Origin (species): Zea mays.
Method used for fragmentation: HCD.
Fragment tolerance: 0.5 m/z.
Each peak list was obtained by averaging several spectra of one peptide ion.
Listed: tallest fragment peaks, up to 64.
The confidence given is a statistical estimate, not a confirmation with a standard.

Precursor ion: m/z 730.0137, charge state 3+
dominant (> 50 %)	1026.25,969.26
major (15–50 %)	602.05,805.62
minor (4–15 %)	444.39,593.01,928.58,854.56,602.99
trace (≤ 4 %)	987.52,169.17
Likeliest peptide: HNVIDEYDEQSEVADRLR, strong
Mods: none
Monoisotopic mass: 2187.0192 Da
Intensity explained: 95%
Assignments:
y3: 444.39
y10-H2O++: 593.01
y10++: 602.05
y13++: 805.62
y8-NH3: 928.58
y16++: 969.26
y17++: 1026.25